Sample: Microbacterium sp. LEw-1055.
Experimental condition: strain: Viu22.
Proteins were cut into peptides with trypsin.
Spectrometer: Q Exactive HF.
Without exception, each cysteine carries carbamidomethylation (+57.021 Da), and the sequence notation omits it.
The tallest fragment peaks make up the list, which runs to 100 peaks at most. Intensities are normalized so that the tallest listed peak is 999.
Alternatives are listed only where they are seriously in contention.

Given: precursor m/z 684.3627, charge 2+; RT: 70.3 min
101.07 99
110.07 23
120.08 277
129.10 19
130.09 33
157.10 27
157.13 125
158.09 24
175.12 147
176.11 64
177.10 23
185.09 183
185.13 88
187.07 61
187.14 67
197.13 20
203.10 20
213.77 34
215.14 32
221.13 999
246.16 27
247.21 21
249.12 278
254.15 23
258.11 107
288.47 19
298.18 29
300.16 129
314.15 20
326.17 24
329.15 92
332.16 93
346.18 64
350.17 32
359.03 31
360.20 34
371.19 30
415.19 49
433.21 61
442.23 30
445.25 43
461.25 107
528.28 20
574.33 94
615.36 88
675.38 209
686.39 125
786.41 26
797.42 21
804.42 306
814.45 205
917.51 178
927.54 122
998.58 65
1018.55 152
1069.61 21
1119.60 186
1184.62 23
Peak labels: 221.13 (a2), 804.42 (y7), 249.12 (b2), 120.08 (Imm-F), 675.38 (y6), 1119.60 (y10), 185.09 (internal TT-H2O), 917.51 (y8), 1018.55 (y9), 175.12 (y1), 461.25 (y4), 574.33 (y5), 332.16 (b3-H2O), 187.14 (internal TL-CO), 433.21 (b4-H2O), 360.20 (y3), 215.14 (internal TL), 350.17 (b3), 246.16 (y2), 786.41 (y7-H2O), 158.09 (y1-NH3), 197.13 (internal TL-H2O), 203.10 (internal TT)
Candidate sequences:
#1 TFTTLETLTNAR [very strong]
Mods: none
Theoretical neutral mass: 1366.7092 Da
Precursor error: +1.2 ppm
Bonds covered: 10 of 11
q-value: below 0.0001
Observed mass: 1366.711 Da
Order not shown by the fragments: T1-F2
Looks chimeric with: ALDAAIQAAVVGNR [z=2] - 185.13 (b2), 300.16 (b3), 346.18 (y3), 371.19 (b4), 442.23 (b5), 445.25 (y4), 615.36 (y6), 686.39 (y7), 814.45 (y8), 927.54 (y9), 998.58 (y10), 1069.61 (y11)